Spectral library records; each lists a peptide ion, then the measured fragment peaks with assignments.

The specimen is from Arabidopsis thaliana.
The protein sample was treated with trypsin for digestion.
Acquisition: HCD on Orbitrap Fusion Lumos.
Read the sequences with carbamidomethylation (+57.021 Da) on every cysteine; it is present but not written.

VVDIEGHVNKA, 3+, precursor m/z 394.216
<pre>
201.12|100.0 <y2-17>
171.15|67.0 <a2>
754.38|26.1 <y7>
129.10|21.5
625.34|18.6 <y6>
229.12|16.7 <DI internal>
324.13|13.8 <EGH internal>
110.07|13.0 <imm. H>
491.75|12.9 <y9^2>
199.14|12.2 <b2>
423.20|11.5 <EGHV internal>
215.10|9.7 <VD internal>
332.19|9.3 <y3>
120.08|9.1
434.24|8.6 <y8^2>
665.34|8.2
218.15|7.9 <y2>
651.31|7.8
737.36|7.7 <y7-17>
187.11|7.6 <VD-28 internal>
552.24|7.5
431.26|7.5 <y4>
136.08|7.2
536.29|7.1
294.16|7.0 <GHV internal>
736.37|7.0 <y7-18>
204.13|6.7
568.32|6.7 <y5>
195.09|6.6 <GH internal>
982.49|6.6 <y9>
648.31|6.4
709.35|6.4
377.70|6.3 <y7^2>
368.69|6.0 <y7-18^2>
303.20|5.9
225.10|5.6
867.47|5.6 <y8>
537.24|5.6
147.11|5.5
423.71|5.4
</pre>
Probability: 0.99

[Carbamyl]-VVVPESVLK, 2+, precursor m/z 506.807
<pre>
672.40|100.0 <y6>
242.15|74.3 <b2>
143.08|48.3 <b1>
518.31|30.2
771.46|30.2 <y7>
115.09|27.1 <a1>
712.39|22.7
626.24|21.6
870.53|20.4 <y8>
120.08|19.6
129.10|19.1 <y1-18>
147.11|15.5 <y1>
336.70|15.5 <y6^2>
497.77|15.5
388.26|14.3
272.18|13.8
199.14|13.3 <VV internal>
796.35|12.9
159.09|12.0
208.11|11.8
171.15|9.2 <VV-28 internal>
867.39|9.1
110.07|8.0
446.30|8.0 <y4>
200.14|7.9
413.20|7.9 <VPES internal>
806.39|7.7
175.12|7.7
130.09|7.5 <y1-17>
255.15|7.2
526.29|7.1 <PESVL internal>
395.19|6.9
341.22|6.2 <b3>
195.09|6.0
825.47|5.6
449.23|5.6
136.08|5.4
839.39|5.4
227.10|5.2 <PE internal>
478.27|5.2
</pre>
Probability: 0.85